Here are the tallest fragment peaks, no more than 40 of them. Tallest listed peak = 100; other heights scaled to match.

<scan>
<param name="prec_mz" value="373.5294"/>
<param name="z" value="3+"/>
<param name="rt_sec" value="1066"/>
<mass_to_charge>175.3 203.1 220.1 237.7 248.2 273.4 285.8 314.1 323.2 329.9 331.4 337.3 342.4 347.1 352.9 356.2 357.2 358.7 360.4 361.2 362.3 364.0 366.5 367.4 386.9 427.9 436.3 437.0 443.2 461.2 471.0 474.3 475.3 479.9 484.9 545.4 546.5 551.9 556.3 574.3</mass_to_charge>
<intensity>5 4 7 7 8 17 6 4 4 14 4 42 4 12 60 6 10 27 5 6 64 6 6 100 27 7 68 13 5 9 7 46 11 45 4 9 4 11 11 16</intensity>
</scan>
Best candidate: C[Carbamidomethyl]SVNLANK[Carbamidomethyl]R
Reliability: good, 90%
Next best: -
Modified residues: carbamidomethylation on C1 and carbamidomethylation on K8
Monoisotopic mass: 1117.5662 Da
Mass error: +0.1 ppm
Backbone bonds with an ion: 8 of 8
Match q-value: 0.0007
Protein: Four and a half LIM domains protein 1 (Fhl1, P97447)
Protein positions: 255-263
Precursor neutral mass: 1117.566 Da
Peak assignments: 175.3 = y1, 220.1 = a2, 237.7 = y3 2+, 248.2 = b2, 273.4 = y4 2+, 323.2 = b6 2+, 329.9 = y5 2+, 347.1 = b3, 360.4 = y2, 386.9 = y6 2+, 436.3 = y7 2+, 443.2 = b4-H2O, 461.2 = b4, 474.3 = y3, 475.3 = y3 iso1, 479.9 = y8 2+, 545.4 = y4, 546.5 = y4 iso1, 556.3 = b5-H2O, 574.3 = b5

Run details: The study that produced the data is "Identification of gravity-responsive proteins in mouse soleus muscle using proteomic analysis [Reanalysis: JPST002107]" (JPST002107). This sample is of Mus musculus origin. Enzymatic digestion was performed using trypsin. Acquisition details: instrument LTQ Orbitrap Elite, fragmentation CID. Low-resolution MS/MS; allow 0.5 m/z on fragment masses.